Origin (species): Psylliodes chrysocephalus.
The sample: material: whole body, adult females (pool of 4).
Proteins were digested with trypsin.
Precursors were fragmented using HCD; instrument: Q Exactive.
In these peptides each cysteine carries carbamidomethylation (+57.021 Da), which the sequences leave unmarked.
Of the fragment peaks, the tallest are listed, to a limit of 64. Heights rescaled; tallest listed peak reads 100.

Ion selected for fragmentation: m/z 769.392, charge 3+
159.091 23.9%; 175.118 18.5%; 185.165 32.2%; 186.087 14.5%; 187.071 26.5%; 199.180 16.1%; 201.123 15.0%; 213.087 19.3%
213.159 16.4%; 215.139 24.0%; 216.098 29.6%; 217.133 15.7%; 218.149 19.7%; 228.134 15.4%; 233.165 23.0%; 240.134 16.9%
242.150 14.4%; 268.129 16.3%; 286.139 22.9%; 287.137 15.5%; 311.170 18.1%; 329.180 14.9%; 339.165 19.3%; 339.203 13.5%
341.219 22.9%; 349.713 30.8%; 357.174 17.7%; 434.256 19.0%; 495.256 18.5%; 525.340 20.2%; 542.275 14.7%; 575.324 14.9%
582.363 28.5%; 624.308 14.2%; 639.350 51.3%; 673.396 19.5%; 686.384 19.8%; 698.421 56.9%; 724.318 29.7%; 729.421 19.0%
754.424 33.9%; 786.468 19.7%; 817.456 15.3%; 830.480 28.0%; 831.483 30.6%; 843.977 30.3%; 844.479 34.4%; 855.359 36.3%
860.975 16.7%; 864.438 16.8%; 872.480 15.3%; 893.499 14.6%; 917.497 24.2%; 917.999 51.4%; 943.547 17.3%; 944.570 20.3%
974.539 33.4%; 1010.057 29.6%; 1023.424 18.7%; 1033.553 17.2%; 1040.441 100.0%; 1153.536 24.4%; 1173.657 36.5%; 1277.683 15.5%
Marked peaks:
  159.09 W immonium
  185.17 a2
  213.16 b2
  242.15 int. ALG
  287.14 int. SQA
  311.17 int. LSQ-H2O
  329.18 int. LSQ
  341.22 b3
  495.26 y4
  542.28 int. LQWN
  624.31 b5-NH3
  724.32 y6
  754.42 b6
  855.36 y7
  1023.42 y9-NH3
  1040.44 y9
  1153.54 y10
Likeliest peptide: VLQWNILSQALGQMNDNFSK 0.90
Modified residues: none
Chemical formula: C102H160N28O31S
Bond coverage: 8 of 19
Protein: Nocturnin (PSYICH_LOCUS2324, A0A9P0G8U5)
Neutral mass: 2305.154 Da